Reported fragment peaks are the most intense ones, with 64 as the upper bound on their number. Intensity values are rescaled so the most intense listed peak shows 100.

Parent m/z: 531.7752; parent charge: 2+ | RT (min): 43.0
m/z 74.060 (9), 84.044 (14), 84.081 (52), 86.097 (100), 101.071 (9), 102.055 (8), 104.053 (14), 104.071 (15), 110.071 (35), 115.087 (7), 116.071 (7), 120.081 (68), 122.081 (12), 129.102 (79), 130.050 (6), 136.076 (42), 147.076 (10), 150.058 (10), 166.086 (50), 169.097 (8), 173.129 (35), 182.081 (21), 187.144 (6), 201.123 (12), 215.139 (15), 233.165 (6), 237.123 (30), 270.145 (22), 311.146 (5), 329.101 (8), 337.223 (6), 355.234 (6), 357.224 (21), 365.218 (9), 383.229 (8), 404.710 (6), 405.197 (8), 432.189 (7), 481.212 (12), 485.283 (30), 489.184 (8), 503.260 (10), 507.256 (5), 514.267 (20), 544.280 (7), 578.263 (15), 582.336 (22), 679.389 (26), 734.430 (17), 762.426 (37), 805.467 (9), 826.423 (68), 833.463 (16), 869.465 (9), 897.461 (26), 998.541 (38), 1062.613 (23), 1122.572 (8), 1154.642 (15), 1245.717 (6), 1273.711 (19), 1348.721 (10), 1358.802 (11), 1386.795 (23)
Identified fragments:
y1 +F	166.086
y2 +A	237.123
y4 +PM(ox)	481.212
y5 +P	578.263
b2 +SL	201.123
b3 +R	357.224
b4 +Q	485.283
b5 +P	582.336
b6 +P	679.389
b7 +M(ox)	826.423
b8 +A	897.461
y5-CH4SO	514.267
b7-CH4SO	762.426
b7-H2O++	404.710
b8-CH4SO	833.463
a2	173.129
a8	869.465
imm. Q-NH3	84.044
imm. L/I	86.097
imm. Q	101.071
imm. M	104.053
imm. F	120.081
Potential peptides:
- SLRQPPM(ox)AF (confidence 99%)
Mods: oxidation on M7; Elemental formula: C47H75N13O13S; Mass error: +2.9 ppm; Intensity explained: 50%; Cleavages seen: 7 of 8; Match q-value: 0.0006; Protein: Putative P2Y purinoceptor 10 (P2RY10, O00398); Residues: 224-232; Residues whose order the peaks leave open: S1-L2

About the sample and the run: The study's record names Homo sapiens and Human immunodeficiency virus 1. Conditions of this sample: strain: CD4.221-C*12:02; material: B lymphoblastoid cells; treatment: HIV-1 NL4-3 PolV472A infection; genotype: virus Pol V472A mutant; time: 3 days post infection; extract: HLA class I peptides (W6/32 immunoprecipitation); fraction: odd fraction pool. Measurement was carried out with no protease digestion. Measured on Q Exactive HF.